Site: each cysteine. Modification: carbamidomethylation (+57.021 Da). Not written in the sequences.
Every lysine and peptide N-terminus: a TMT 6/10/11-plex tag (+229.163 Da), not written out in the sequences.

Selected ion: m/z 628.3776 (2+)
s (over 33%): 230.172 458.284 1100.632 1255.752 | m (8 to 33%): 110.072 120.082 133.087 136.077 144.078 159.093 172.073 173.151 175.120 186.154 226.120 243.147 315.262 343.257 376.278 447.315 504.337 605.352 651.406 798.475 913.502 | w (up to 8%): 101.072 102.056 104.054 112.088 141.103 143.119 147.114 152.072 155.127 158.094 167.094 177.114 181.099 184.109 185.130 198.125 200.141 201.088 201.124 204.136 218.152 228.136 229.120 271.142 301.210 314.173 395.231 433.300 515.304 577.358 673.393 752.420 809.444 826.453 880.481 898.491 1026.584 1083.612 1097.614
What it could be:
#1 EVFFGAK 0.98
Formula: C55[13C]8H96N10[15N]2O14
Explained intensity: 48%
Cleavages seen: 5 of 6
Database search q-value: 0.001
Residues whose order the peaks leave open: E1-V2
What each peak is: 102.056 [immonium E]; 120.082 [immonium F]; 230.172 [whole tag]; 376.278 [y1]; 447.315 [y2]; 458.284 [b2]; 504.337 [y3]; 577.358 [a3]; 605.352 [b3]; 651.406 [y4]; 752.420 [b4]; 798.475 [y5]; 809.444 [b5]; 880.481 [b6]; 1255.752 [parent]

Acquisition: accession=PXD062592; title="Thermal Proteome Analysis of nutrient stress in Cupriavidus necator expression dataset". The sample was prepared from Cupriavidus necator H16. The sample: strain: H16; material: cells. Peptides were produced with trypsin as the protease. The experiment used Q Exactive as its mass spectrometer. Peaks come from MaxQuant's processed lists, in which most multiply charged fragments are given as 1+.